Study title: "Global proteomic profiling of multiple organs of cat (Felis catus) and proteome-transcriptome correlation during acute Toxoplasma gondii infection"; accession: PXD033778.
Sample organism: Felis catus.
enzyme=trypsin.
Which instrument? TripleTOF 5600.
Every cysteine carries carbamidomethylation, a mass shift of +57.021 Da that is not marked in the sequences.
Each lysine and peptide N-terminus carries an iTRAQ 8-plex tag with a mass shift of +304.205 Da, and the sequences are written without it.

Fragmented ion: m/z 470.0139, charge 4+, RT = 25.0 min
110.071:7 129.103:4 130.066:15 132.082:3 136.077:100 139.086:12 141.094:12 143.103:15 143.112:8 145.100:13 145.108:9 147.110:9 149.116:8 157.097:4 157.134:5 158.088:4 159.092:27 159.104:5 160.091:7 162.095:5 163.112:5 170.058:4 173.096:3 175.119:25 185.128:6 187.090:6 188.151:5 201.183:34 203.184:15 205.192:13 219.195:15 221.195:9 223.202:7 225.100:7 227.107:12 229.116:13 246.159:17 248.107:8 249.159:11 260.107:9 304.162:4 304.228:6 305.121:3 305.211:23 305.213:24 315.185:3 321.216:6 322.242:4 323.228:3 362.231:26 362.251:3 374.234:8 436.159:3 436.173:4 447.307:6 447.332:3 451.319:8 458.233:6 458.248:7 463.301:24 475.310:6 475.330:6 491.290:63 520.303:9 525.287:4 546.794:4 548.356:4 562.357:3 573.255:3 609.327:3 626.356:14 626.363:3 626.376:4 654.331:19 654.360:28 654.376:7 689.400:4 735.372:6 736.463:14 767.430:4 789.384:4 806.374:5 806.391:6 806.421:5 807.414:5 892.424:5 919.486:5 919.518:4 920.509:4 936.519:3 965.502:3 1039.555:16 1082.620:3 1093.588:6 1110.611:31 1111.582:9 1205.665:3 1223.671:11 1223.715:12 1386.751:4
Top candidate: WYLATSDKER - 0.99
Molecular formula: C71[13C]14H133N21[15N]2O24; Calculated mass: 1876.0304 Da; Precursor error: -2.1 ppm; Intensity explained: 40%; Bond coverage: 7 of 9; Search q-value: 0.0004
Fragment ions: 136.077 Imm-Y, 491.290 b1, 1110.611 y7, 654.360 b2, 159.092 Imm-W, 175.119 y1, 305.213 tag ion, 463.301 a1, 246.159 y3+++, 1039.555 y6, 736.463 y3, 1223.671 y8, 1093.588 y7-NH3, 546.794 y7-H2O++, 767.430 b3, 920.509 y5-H2O, 1386.751 y9, 304.162 y2, 1205.665 y8-H2O, 626.363 a2